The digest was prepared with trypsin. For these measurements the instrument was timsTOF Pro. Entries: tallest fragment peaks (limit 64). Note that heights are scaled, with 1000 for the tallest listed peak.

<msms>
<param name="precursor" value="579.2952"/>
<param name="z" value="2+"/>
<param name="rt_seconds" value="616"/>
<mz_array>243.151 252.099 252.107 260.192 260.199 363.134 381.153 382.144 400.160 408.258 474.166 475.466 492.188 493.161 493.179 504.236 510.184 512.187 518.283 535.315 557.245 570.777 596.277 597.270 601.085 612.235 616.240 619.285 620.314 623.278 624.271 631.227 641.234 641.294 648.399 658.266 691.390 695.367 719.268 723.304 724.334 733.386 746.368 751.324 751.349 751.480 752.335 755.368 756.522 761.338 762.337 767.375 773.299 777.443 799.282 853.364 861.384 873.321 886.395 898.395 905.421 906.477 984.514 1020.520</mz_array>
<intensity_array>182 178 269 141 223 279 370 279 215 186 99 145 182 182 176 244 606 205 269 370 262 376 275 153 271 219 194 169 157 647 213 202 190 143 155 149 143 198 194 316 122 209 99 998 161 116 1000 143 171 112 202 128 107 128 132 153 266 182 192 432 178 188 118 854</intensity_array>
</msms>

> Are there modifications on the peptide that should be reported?
Nope.

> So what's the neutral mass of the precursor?
1156.576 Da. Working: subtract the proton mass 1.00728 from the m/z, then multiply by 2.

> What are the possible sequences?
HNEEIQFLK - 99%

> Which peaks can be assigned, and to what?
[(260.199, "y2 +LK"), (535.315, "y4 +QF"), (648.399, "y5 +I"), (777.443, "y6 +E"), (906.477, "y7 +E"), (1020.520, "y8 +N"), (252.107, "b2 +HN"), (381.153, "b3 +E"), (510.184, "b4 +E"), (623.278, "b5 +I"), (751.349, "b6 +Q"), (898.395, "b7 +F"), (518.283, "y4-NH3"), (363.134, "b3-H2O"), (492.188, "b4-H2O"), (493.161, "b4-NH3"), (570.777, "prec-NH3^2")]